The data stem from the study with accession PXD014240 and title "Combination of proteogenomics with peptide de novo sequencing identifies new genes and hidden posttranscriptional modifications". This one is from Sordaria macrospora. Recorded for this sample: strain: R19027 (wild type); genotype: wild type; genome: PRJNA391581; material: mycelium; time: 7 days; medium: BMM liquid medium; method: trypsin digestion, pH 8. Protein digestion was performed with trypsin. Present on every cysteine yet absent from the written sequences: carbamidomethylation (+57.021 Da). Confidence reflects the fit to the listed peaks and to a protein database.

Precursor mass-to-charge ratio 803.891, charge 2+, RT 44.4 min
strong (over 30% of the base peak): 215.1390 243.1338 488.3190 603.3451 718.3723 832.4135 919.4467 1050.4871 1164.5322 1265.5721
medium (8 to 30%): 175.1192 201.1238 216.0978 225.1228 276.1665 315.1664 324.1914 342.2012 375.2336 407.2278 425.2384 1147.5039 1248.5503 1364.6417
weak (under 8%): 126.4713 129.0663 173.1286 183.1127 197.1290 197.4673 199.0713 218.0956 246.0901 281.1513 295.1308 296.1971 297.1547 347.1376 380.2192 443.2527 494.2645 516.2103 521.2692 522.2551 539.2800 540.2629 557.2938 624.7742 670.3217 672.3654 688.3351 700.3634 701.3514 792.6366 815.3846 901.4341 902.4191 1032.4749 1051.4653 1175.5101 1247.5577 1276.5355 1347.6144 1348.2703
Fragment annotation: internal VT-CO 173.1286; y(1) 175.1192; internal VT-H2O 183.1127; internal VT 201.1238; a(2) 215.1390; internal TN 216.0978; internal NM-CO 218.0956; b(2)-H2O 225.1228; b(2) 243.1338; internal NM 246.0901; y(2) 276.1665; internal VTN-H2O 297.1547; internal VTN 315.1664; b(3)-H2O 324.1914; b(3) 342.2012; internal TNM 347.1376; y(3) 375.2336; b(4)-H2O 425.2384; b(4) 443.2527; y(4) 488.3190; b(5)-H2O 539.2800; b(5)-NH3 540.2629; b(5) 557.2938; y(5) 603.3451; y(11)-NH3 2+ 624.7742; b(6)-H2O 670.3217; b(6) 688.3351; y(6)-H2O 700.3634; y(6)-NH3 701.3514; y(6) 718.3723; y(7)-NH3 815.3846; y(7) 832.4135; y(8)-H2O 901.4341; y(8)-NH3 902.4191; y(8) 919.4467; y(9)-H2O 1032.4749; y(9) 1050.4871; y(10)-NH3 1147.5039; y(10) 1164.5322; y(11)-H2O 1247.5577; y(11)-NH3 1248.5503; y(11) 1265.5721; y(12)-NH3 1347.6144; y(12) 1364.6417
Possible sequences:
1) EIVTNMSNN[Deamidated]DLVTR: very strong
Mods: deamidation on N9
Chemical formula: C65H111N19O26S
Matched intensity: 93%
Cleavages seen: 12 of 13
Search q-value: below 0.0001
Protein: Pyrroloquinoline quinone-dependent pyranose dehydrogenase beta-propeller domain-containing protein (SMACR_09305, A0A8S8ZWW0)
Position in protein: 138-151
Species: Sordaria macrospora
Neutral mass: 1605.767 Da